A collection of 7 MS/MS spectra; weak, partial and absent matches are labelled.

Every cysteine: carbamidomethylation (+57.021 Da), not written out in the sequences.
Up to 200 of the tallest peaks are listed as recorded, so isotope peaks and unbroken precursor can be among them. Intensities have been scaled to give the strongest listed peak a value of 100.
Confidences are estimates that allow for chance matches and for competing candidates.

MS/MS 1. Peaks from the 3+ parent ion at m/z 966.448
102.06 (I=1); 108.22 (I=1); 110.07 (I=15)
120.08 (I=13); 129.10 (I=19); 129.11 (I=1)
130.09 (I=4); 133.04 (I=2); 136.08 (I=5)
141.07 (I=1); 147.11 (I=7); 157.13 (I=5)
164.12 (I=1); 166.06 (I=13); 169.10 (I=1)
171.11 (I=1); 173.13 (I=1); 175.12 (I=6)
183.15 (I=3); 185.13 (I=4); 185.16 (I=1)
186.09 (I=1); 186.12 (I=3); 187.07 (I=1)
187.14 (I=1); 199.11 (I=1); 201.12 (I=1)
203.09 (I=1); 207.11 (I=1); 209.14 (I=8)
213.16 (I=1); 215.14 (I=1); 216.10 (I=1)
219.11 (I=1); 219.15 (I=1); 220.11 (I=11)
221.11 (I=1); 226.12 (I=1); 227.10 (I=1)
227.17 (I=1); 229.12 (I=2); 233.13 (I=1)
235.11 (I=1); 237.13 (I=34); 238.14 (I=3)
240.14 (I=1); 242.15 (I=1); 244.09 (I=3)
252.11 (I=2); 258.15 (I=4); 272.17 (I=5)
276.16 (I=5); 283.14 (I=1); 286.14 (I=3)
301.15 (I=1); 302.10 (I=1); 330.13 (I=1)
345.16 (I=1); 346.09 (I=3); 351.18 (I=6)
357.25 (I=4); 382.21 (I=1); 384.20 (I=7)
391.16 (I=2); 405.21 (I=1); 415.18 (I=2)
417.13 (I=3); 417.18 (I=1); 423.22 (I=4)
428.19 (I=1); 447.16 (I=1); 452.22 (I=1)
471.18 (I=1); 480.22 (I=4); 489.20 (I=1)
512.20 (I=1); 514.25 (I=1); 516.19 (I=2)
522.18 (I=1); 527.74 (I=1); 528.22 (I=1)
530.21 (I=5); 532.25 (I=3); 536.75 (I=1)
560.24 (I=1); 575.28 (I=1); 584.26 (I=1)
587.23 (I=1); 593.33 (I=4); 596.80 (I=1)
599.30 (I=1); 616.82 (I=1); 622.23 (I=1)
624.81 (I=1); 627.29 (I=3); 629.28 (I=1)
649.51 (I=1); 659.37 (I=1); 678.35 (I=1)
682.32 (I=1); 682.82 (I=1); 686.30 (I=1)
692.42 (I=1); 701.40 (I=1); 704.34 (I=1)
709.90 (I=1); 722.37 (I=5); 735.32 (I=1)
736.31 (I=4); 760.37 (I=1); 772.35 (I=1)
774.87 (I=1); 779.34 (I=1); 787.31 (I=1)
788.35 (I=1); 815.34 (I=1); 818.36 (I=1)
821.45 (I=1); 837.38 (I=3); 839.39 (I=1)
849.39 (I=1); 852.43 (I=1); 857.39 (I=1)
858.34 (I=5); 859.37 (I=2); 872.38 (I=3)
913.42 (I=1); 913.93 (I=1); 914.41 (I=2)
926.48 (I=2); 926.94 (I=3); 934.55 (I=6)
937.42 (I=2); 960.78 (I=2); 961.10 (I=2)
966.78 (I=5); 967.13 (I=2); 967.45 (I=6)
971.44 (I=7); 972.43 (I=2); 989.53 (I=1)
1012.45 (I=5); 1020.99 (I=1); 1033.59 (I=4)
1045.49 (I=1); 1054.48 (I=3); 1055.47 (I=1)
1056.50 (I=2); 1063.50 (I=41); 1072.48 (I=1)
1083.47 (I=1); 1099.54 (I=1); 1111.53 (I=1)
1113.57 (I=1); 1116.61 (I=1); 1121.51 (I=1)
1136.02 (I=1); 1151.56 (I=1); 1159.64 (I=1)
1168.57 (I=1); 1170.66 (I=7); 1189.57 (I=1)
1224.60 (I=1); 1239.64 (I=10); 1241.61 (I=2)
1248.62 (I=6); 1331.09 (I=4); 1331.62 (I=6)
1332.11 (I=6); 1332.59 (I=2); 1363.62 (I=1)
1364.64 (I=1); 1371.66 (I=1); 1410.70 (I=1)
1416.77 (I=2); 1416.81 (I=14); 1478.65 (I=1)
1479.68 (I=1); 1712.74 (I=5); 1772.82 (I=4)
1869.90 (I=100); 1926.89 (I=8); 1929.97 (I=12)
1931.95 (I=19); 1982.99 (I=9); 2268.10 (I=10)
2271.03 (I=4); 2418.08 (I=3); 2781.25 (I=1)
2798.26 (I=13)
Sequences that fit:
1. VHNEFCAITLSFDDGKPEDEGLFEK (99%)
PTMs: only the fixed ones
Theoretical neutral mass: 2896.3225 Da
Marked peaks: 102.06 = imm E, 110.07 = imm H, 120.08 = imm F, 129.10 = y1-H2O, 130.09 = y1-NH3, 133.04 = imm C(cam), 147.11 = y1, 209.14 = a2, 237.13 = b2, 238.14 = b2 iso1, 258.15 = y2-H2O, 276.16 = y2, 302.10 = DEG internal, 345.16 = CAI internal, 351.18 = b3, 391.16 = NEF internal, 405.21 = y3-H2O, 415.18 = DEGL internal, 423.22 = y3, 452.22 = a4, 480.22 = b4, 527.74 = b9-H2O++, 528.22 = b9-NH3++, 532.25 = y9++, 536.75 = b9++, 593.33 = y5, 599.30 = a5, 624.81 = y11++, 627.29 = b5, 682.32 = y12++, 722.37 = y6, 787.31 = b6, 837.38 = y7, 858.34 = b7, 913.42 = y16++, 960.78 = prec-NH3+++, 971.44 = b8, 1045.49 = y9-H2O, 1054.48 = b9-H2O, 1063.50 = y9, 1072.48 = b9, 1136.02 = y20++, 1248.62 = y11, 1331.09 = y23++, 1363.62 = y12, 1478.65 = y13, 1712.74 = y15, 1926.89 = y17, 2271.03 = y20, 2418.08 = y21, 2781.25 = y24-NH3, 2798.26 = y24

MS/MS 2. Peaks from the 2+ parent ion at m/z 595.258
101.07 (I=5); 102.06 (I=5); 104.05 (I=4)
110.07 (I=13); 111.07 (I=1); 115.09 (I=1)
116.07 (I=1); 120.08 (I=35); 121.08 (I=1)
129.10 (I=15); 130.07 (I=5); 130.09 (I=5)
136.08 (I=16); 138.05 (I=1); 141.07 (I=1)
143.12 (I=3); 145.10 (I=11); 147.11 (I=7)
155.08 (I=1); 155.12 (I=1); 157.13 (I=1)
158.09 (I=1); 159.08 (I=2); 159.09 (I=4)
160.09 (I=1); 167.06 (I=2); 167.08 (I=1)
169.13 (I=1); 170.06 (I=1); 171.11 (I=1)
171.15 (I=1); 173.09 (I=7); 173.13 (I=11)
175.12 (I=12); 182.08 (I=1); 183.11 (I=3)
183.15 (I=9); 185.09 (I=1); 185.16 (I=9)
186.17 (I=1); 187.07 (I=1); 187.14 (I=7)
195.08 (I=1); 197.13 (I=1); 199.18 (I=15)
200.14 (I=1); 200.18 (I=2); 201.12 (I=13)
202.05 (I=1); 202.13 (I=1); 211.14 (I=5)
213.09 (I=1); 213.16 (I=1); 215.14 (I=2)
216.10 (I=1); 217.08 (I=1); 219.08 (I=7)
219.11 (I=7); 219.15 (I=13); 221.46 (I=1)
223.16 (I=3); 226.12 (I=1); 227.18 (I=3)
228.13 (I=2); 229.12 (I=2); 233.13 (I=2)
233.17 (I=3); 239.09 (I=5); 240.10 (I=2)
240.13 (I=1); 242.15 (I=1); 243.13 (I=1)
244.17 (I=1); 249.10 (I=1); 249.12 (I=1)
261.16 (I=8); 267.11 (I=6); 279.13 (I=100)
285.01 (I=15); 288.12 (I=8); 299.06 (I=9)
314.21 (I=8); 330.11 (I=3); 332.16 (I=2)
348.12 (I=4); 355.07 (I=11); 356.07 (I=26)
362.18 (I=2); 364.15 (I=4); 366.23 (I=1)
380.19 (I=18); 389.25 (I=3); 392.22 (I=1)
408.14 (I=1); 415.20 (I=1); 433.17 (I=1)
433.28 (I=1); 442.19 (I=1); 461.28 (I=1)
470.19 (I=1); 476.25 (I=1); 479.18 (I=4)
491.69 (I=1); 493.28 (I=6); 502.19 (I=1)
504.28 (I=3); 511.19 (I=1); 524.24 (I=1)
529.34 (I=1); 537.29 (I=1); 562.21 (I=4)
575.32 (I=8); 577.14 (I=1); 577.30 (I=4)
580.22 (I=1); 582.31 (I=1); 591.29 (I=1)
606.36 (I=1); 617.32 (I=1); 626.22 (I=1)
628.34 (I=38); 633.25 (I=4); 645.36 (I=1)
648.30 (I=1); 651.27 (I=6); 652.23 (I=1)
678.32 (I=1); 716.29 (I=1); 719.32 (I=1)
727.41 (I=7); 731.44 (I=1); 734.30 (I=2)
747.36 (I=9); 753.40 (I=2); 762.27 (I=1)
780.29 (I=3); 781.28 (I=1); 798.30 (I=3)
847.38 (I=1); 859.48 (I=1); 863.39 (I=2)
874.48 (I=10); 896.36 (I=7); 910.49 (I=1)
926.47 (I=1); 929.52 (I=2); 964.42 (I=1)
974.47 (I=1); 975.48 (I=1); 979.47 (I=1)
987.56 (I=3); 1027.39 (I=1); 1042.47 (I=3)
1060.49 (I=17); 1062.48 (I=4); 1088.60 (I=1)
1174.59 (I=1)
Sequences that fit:
1. TADYEAM[+15.9949]IPY (99%)
PTMs: oxidation on M7
Theoretical neutral mass: 1188.5009 Da
Marked peaks: 102.06 = imm E, 104.05 = imm M, 136.08 = imm Y, 145.10 = a2, 155.08 = b2-H2O, 173.09 = b2, 182.08 = y1, 279.13 = y2, 288.12 = b3, 330.11 = EAM[+15.9949]-H2O internal, 332.16 = AM[+15.9949]I internal, 348.12 = EAM[+15.9949] internal, 364.15 = YEA internal, 392.22 = y3, 408.14 = DYE internal, 433.17 = b4-H2O, 479.18 = ADYE internal, 511.19 = YEAM[+15.9949] internal, 562.21 = b5-H2O, 580.22 = b5, 633.25 = b6-H2O, 651.27 = b6, 734.30 = b7-CH4SO, 780.29 = b7-H2O, 798.30 = b7, 847.38 = b8-CH4SO

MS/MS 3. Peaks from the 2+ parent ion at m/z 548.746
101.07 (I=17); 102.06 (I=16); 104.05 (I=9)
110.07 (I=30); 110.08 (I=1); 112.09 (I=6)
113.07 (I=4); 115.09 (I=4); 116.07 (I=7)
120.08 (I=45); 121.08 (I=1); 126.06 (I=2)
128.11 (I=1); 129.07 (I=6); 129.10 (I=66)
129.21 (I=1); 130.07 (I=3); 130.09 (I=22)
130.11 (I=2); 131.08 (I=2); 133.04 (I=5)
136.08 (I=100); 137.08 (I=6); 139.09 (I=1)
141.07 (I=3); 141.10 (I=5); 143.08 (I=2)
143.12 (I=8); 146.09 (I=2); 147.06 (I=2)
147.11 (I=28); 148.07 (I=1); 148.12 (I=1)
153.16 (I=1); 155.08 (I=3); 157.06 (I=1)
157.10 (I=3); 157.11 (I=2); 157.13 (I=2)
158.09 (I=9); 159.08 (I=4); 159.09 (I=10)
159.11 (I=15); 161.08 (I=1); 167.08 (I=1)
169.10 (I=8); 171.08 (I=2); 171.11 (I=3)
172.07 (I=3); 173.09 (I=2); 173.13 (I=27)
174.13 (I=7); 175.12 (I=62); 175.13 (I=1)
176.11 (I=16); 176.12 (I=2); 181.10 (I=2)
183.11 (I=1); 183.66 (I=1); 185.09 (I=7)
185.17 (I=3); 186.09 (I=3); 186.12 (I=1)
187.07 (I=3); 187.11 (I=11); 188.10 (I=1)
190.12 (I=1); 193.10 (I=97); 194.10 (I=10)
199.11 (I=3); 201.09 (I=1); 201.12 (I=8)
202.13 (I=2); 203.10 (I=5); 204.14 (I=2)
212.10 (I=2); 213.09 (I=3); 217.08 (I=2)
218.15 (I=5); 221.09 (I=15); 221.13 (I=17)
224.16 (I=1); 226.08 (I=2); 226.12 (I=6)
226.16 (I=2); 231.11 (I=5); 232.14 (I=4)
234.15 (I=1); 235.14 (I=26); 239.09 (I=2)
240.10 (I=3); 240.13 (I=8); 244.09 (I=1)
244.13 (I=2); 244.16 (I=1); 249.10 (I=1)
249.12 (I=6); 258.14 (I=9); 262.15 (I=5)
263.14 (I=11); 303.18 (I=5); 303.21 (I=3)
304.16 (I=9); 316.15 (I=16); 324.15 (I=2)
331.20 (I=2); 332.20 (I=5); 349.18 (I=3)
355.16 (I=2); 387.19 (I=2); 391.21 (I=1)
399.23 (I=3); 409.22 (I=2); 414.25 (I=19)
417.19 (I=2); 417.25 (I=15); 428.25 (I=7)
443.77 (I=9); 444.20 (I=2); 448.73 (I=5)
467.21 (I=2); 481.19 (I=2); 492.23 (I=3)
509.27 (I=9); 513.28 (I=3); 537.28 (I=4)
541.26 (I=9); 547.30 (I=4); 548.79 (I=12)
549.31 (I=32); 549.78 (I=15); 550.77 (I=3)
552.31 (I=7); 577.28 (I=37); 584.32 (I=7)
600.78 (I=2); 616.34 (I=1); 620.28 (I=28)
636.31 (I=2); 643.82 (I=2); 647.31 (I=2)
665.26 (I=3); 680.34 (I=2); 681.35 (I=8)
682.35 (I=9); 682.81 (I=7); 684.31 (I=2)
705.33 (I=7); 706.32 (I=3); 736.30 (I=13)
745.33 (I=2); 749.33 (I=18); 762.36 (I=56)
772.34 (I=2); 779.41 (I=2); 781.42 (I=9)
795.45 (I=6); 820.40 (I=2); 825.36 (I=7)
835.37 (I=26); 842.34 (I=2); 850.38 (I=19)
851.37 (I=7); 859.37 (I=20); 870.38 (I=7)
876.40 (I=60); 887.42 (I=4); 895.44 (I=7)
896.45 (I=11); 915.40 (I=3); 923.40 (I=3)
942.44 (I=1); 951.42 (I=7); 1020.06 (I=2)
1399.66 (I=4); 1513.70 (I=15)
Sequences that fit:
1. GYNGQCLER (99%)
PTMs: only the fixed ones
Theoretical neutral mass: 1095.4767 Da
Marked peaks: 101.07 = imm Q, 102.06 = imm E, 112.09 = imm R-NH3, 133.04 = imm C(cam), 136.08 = imm Y, 137.08 = imm Y iso1, 157.11 = y1-H2O, 158.09 = y1-NH3, 175.12 = y1, 176.12 = y1 iso1, 193.10 = a2, 194.10 = a2 iso1, 221.09 = b2, 304.16 = y2, 399.23 = y3-H2O, 417.25 = y3, 577.28 = y4, 705.33 = y5, 745.33 = y6-NH3, 762.36 = y6, 859.37 = y7-NH3, 876.40 = y7

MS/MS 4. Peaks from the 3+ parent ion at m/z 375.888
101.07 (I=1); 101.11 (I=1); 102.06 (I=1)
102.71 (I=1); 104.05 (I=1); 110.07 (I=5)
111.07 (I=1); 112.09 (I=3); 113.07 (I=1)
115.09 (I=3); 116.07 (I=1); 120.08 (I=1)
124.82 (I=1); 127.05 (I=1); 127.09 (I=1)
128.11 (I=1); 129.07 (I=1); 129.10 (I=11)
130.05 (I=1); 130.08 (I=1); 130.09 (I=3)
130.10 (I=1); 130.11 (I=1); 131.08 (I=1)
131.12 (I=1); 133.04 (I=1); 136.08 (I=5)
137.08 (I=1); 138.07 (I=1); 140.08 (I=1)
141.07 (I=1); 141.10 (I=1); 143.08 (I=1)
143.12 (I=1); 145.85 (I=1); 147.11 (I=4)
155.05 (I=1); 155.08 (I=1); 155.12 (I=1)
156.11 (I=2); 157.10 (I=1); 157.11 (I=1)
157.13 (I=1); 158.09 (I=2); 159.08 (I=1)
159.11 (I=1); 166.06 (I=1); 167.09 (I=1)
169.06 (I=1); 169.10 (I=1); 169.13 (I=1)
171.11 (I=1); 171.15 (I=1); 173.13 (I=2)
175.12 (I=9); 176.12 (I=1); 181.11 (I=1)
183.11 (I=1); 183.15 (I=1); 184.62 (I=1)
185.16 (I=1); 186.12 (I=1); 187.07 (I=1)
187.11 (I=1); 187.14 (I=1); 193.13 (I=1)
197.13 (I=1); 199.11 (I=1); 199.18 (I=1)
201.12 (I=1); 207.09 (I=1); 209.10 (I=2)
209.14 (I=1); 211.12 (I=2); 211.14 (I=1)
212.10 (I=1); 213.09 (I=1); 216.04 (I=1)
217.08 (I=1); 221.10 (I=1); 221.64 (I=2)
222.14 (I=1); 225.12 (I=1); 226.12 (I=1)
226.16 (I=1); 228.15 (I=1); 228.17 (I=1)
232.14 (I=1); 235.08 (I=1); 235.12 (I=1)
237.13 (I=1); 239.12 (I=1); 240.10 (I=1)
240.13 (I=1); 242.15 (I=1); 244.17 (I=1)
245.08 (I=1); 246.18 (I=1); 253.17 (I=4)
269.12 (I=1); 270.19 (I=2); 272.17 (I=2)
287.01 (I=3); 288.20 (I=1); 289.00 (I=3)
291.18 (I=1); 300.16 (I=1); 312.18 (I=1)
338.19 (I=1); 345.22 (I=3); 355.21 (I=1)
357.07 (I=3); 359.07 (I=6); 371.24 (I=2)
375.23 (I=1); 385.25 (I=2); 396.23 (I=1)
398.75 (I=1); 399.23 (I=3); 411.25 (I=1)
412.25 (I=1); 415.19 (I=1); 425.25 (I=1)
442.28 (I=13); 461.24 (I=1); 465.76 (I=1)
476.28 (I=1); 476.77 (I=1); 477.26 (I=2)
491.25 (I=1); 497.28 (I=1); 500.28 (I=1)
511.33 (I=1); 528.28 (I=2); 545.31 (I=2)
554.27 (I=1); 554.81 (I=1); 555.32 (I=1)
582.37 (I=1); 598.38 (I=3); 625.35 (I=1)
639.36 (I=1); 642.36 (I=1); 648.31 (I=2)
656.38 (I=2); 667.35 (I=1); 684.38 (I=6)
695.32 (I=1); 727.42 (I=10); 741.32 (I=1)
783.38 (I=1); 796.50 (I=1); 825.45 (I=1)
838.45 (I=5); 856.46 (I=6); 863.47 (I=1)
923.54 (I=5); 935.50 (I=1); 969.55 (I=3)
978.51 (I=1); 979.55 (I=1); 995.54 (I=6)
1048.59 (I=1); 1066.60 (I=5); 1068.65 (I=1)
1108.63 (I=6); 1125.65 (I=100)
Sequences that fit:
1. LREERPGLR (99%)
PTMs: none
Theoretical neutral mass: 1124.6414 Da
Marked peaks: 102.06 = imm E, 112.09 = imm R-NH3, 127.09 = b2-NH3++, 157.11 = y1-H2O, 158.09 = y1-NH3, 175.12 = y1, 176.12 = y1 iso1, 221.64 = y4++, 222.14 = y4++ iso1, 253.17 = b2-NH3, 270.19 = b2, 288.20 = y2, 291.18 = y5-NH3++, 338.19 = y8+++, 345.22 = y3, 355.21 = y6-H2O++, 371.24 = a3, 399.23 = b3, 415.19 = REE internal, 425.25 = y4-NH3, 442.28 = y4, 500.28 = a4, 528.28 = b4, 598.38 = y5, 656.38 = a5, 667.35 = b5-NH3, 684.38 = b5, 727.42 = y6, 838.45 = b7, 856.46 = y7, 995.54 = y8-NH3, 1125.65 = prec

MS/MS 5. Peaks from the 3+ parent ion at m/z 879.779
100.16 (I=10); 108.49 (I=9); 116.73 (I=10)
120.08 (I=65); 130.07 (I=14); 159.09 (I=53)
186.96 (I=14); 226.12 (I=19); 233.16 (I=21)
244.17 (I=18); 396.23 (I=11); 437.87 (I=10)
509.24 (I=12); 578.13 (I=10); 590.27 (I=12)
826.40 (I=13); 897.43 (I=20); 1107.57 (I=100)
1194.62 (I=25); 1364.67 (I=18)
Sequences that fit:
1. FIMDTTLPEPQGISPIAFDFIER (60%)
Marked peaks: 120.08 = imm F, 226.12 = PQ internal, 233.16 = a2, 396.23 = PQGI internal, 509.24 = PEPQG internal, 590.27 = b5-H2O, 826.40 = y6, 897.43 = y7, 1107.57 = y9, 1194.62 = y10

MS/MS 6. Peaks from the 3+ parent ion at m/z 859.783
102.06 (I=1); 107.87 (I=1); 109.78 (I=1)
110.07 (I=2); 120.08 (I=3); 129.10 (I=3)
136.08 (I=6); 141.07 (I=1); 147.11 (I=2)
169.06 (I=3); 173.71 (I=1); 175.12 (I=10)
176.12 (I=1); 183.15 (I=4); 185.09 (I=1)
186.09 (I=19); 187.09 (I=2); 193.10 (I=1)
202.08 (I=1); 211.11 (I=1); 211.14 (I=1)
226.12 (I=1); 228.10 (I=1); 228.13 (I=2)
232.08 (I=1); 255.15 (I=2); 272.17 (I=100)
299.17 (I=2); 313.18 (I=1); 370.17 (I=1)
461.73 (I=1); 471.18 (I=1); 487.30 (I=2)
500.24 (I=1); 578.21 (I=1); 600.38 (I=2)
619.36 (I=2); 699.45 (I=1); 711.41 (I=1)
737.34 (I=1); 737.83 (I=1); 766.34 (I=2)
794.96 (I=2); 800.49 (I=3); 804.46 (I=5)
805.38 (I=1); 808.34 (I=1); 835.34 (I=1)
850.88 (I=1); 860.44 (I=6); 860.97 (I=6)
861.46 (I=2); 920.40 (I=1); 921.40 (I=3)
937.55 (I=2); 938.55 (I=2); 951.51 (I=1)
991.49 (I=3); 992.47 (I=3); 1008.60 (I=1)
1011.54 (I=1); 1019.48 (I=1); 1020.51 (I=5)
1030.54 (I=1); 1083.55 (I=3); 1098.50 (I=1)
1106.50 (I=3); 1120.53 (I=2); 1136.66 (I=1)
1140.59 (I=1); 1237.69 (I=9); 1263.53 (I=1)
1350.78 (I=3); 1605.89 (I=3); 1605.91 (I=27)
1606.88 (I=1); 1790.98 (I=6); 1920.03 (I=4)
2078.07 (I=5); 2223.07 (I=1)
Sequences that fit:
1. ANINSGTEANPSAITQAHTVLAQLR (99%)
PTMs: none
Theoretical neutral mass: 2576.3307 Da
Marked peaks: 102.06 = imm E, 110.07 = imm H, 169.06 = b2-NH3, 175.12 = y1, 176.12 = y1 iso1, 186.09 = b2, 187.09 = b2 iso1, 299.17 = b3, 313.18 = LAQ internal, 370.17 = ANPS internal, 487.30 = y4, 500.24 = b5, 600.38 = y5, 619.36 = y11++, 699.45 = y6, 711.41 = y13++, 794.96 = y15-NH3++, 800.49 = y7, 937.55 = y8, 938.55 = y8 iso1, 951.51 = y18-H2O++, 1008.60 = y9, 1030.54 = y20-H2O++, 1136.66 = y10, 1237.69 = y11, 1350.78 = y12, 1605.91 = y15, 1790.98 = y17, 1920.03 = y18, 2078.07 = y20

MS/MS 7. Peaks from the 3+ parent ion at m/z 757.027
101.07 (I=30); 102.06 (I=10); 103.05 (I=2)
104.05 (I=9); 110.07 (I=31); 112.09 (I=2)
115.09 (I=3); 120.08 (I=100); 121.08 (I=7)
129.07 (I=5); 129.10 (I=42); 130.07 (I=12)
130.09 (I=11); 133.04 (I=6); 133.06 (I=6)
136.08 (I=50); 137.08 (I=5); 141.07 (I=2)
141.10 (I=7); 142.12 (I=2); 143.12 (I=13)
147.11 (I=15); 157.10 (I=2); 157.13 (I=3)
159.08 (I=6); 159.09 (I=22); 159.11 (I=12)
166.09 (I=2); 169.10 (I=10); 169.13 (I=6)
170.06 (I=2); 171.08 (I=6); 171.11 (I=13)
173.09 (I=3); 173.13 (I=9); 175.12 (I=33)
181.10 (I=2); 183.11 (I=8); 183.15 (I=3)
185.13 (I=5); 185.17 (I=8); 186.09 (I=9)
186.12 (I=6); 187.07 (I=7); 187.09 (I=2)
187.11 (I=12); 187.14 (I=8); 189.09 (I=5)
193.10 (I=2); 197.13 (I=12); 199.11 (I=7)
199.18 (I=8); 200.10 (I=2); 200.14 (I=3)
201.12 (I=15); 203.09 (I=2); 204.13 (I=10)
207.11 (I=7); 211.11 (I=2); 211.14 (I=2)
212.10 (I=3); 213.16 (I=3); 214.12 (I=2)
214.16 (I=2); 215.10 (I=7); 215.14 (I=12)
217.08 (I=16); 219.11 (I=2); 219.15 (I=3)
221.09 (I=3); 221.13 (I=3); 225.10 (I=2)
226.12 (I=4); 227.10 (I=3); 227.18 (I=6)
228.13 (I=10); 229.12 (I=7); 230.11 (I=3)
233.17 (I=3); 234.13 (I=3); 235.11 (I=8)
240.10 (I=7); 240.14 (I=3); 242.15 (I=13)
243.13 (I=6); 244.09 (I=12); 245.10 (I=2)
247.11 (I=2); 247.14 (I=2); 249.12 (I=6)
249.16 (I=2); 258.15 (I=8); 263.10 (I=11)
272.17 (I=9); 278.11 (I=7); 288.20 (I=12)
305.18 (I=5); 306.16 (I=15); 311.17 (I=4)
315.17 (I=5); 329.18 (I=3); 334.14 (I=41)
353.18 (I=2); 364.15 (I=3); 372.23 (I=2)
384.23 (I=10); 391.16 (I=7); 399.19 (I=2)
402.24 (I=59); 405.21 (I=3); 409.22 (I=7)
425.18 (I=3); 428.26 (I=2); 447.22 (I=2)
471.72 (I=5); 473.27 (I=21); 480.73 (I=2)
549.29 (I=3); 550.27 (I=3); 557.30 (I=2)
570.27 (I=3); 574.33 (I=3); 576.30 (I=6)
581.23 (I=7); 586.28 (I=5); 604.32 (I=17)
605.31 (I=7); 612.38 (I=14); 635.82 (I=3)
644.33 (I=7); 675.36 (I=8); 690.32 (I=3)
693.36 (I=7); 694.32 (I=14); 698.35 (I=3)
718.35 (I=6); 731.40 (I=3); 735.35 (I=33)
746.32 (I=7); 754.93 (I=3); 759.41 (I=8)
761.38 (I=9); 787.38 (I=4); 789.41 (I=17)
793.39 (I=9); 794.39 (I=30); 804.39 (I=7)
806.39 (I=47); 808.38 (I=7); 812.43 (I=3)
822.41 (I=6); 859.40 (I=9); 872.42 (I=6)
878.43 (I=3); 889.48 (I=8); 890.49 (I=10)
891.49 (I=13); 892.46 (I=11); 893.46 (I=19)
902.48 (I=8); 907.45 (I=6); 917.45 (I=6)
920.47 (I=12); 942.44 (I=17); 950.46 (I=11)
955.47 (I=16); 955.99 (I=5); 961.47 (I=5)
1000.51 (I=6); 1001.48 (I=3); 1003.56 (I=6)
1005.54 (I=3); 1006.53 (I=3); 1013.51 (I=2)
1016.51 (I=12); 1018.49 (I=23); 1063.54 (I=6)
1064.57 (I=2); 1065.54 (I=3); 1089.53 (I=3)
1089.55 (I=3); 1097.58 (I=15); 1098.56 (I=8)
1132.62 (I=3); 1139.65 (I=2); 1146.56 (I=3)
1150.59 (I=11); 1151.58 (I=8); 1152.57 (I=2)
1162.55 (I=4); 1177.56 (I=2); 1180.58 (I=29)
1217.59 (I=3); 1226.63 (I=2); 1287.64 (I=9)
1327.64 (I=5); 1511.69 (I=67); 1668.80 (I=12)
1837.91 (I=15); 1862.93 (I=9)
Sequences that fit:
1. ITGAGGECLTFDQLAMMAPTGK (90%)
PTMs: only the fixed ones
Theoretical neutral mass: 2268.0589 Da
Marked peaks: 101.07 = imm Q, 102.06 = imm E, 104.05 = imm M, 120.08 = imm F, 121.08 = imm F iso1, 129.10 = y1-H2O, 130.09 = y1-NH3, 133.04 = imm C(cam), 147.11 = y1, 186.09 = GAG internal, 186.12 = y2-H2O, 187.09 = GAG internal iso1, 187.11 = y2-NH3, 187.14 = a2, 197.13 = b2-H2O, 204.13 = y2, 212.10 = TGA-H2O internal, 215.14 = b2, 228.13 = y5-H2O++, 230.11 = TGA internal, 244.09 = GGE internal, 245.10 = GGE internal iso1, 305.18 = y3, 364.15 = TFD internal, 384.23 = y4-H2O, 391.16 = FDQ internal, 402.24 = y4, 473.27 = y5, 586.28 = b7, 604.32 = y6, 735.35 = y7, 746.32 = b8, 806.39 = y8, 859.40 = b9, 942.44 = b10-H2O

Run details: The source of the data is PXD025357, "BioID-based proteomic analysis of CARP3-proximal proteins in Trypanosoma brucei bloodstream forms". Sample organism: Trypanosoma brucei. Enzyme used for proteolysis: trypsin. Run on Q Exactive. Peaks come from MaxQuant's processed lists, in which most multiply charged fragments are given as 1+.